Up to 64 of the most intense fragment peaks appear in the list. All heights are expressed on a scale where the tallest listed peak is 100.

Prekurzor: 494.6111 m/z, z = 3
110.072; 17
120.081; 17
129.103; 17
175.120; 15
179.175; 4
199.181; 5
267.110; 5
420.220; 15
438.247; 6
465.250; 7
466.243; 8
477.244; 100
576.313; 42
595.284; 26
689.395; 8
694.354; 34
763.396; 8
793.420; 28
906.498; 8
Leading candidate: SQIHEVVLVGGSTR
Confidence: 0.99
Mods: none; Error: +7.9 ppm; Backbone bonds with an ion: 8 of 13; Source protein: Luminal-binding protein 2 (bip2, Q8T869); Position in protein: 357-370; Measured neutral mass: 1480.811 Da; Order taken from the database: S1-H4, G11-T13
Fragment ions: 110.072: imm(H) | 175.120: y1 | 267.110: HE internal | 420.220: y4 | 438.247: a4 | 465.250: HEVV internal | 466.243: b4 | 477.244: y5 | 576.313: y6 | 595.284: b5 | 689.395: y7 | 694.354: b6 | 793.420: b7 | 906.498: b8

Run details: This one is from Dictyostelium discoideum. enzyme=trypsin. MS/MS on Q Exactive, fragmentation by HCD.